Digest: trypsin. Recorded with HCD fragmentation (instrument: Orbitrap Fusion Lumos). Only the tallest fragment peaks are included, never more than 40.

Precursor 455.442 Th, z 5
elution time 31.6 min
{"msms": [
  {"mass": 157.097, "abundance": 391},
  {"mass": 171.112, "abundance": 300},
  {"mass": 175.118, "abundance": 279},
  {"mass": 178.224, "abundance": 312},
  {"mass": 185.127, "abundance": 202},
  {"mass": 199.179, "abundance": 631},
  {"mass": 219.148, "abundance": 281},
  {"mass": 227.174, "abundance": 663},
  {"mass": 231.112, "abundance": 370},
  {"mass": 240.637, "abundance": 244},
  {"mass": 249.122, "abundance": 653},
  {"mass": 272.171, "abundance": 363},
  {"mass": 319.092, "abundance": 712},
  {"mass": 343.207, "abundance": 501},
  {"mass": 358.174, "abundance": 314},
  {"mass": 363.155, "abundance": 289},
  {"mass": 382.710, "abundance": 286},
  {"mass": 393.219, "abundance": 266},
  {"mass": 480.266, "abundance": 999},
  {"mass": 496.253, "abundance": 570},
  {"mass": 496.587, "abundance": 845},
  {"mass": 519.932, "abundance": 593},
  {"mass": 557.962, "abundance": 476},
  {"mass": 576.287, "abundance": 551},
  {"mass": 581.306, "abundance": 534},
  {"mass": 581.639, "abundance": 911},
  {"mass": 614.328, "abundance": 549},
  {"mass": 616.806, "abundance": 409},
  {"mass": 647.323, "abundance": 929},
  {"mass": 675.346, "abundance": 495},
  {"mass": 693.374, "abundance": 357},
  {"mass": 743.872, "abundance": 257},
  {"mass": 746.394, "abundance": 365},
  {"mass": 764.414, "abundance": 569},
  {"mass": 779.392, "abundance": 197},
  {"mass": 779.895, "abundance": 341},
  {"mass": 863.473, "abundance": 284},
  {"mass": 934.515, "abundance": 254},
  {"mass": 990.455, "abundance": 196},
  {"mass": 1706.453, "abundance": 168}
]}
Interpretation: GVEFVALAHGDDKAVANVHAPR
Estimated confidence: 99%
Chemical formula: C100H157N31O30; Monoisotopic mass: 2272.1713 Da; Matched intensity: 59%; Cleavages seen: 15 of 21; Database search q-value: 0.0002
Assigned peaks: 157.097 b2, 171.112 VA internal, 175.118 y1, 185.127 AL internal, 240.637 y4++, 272.171 y2, 343.207 y3, 382.710 y7++, 393.219 y11+++, 480.266 y4, 496.253 y14+++, 496.587 y14+++ M+1, 519.932 y15+++, 581.306 y17+++, 581.639 y17+++ M+1, 614.328 y18+++, 675.346 y13++, 693.374 y6, 743.872 y14++, 764.414 y7, 779.392 y15++, 779.895 y15++ M+1, 863.473 y8, 934.515 y9
Likely also present: MGLADEVATYHR, charge 3, m/z 454.89; its peaks: 576.287 y4, 647.323 y5, 746.394 y6, 990.455 y8